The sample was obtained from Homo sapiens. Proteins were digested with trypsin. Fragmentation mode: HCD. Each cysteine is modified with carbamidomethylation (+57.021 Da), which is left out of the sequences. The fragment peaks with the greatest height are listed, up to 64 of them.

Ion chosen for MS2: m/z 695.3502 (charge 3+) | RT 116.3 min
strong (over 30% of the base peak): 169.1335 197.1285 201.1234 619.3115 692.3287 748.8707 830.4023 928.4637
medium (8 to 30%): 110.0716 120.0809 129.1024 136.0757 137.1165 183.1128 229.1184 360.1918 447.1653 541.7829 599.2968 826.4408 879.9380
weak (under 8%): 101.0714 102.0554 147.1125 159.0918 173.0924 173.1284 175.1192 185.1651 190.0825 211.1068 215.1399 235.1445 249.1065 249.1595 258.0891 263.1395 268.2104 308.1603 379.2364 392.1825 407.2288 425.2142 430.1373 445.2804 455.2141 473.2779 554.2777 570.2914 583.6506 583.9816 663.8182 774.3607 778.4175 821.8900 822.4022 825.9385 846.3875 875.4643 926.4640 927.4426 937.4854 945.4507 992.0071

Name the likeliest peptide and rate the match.
EVPVYIGEDSTIARESYR, 0.99

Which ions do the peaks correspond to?
a1 102.0554, imm. Y 136.0757, int VP-CO 169.1335, y1 175.1192, int VP 197.1285, a2 201.1234, b2-H2O 211.1068, int TI 215.1399, b2 229.1184, int VY-CO 235.1445, int VY 263.1395, b3-H2O 308.1603, int PVY 360.1918, b4-H2O 407.2288, y3 425.2142, int PVYI 473.2779, y9++ 541.7829, b5-H2O 570.2914, y10++ 599.2968, y16+++ 619.3115, y11++ 663.8182, y12++ 692.3287, y13++ 748.8707, y15++ 879.9380, y16++ 928.4637